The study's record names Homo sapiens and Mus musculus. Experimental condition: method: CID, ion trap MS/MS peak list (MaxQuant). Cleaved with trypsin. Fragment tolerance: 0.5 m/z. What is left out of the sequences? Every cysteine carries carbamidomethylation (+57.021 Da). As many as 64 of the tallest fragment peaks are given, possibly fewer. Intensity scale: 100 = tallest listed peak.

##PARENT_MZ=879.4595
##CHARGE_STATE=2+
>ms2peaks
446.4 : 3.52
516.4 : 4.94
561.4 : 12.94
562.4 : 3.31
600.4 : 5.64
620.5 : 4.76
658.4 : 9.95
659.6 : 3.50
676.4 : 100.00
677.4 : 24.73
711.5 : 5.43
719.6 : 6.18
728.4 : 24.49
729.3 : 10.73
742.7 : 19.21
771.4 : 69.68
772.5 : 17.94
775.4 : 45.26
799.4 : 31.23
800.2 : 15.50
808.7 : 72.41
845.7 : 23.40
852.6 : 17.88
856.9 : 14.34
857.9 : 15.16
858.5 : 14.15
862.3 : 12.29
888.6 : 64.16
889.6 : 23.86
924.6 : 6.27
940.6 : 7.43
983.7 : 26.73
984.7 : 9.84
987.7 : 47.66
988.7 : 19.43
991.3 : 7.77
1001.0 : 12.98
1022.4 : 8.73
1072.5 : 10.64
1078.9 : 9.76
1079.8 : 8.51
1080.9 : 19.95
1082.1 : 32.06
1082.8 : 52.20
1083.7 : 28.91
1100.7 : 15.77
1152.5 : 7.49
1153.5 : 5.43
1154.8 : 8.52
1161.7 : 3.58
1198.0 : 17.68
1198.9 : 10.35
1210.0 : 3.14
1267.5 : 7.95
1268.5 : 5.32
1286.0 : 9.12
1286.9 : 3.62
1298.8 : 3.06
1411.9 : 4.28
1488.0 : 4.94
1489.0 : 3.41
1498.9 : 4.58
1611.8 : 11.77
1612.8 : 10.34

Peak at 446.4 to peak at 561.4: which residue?
With a residue mass of 115.0, aspartate (D) matches the gap of 115.0.

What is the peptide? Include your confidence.
1) [Carbamyl]-VQSDGQIVLVDDWIK: 0.90

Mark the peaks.
446.4 [y(3)]; 561.4 [y(4)]; 676.4 [y(5)]; 775.4 [y(6)]; 888.6 [y(7)]; 987.7 [y(8)]; 1100.7 [y(9)]; 1286.0 [y(11)]; 808.7 [y(14)^2+]; 771.4 [b(7)]; 983.7 [b(9)]; 1082.8 [b(10)]; 1498.9 [b(13)]; 1611.8 [b(14)]; 852.6 [b(8)-H2O]; 658.4 [b(6) or y(5)-H2O]; 562.4 [y(4) 13C]; 677.4 [y(5) 13C]; 772.5 [b(7) 13C]; 889.6 [y(7) 13C]; 984.7 [b(9) 13C]; 988.7 [y(8) 13C]; 1286.9 [y(11) 13C]; 1612.8 [b(14) 13C]

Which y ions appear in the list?
y3, y4, y5, y6, y7, y8, y9, y11 and y14.

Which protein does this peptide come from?
ATP-dependent RNA helicase A (DHX9, Q08211, Homo sapiens), residues 1075 to 1089.

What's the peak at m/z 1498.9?
m/z 1498.9, ion b(13), the first 13 residues (VQSDGQIVLVDDW), charge 1+.

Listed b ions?
b7, b9, b10, b13 and b14.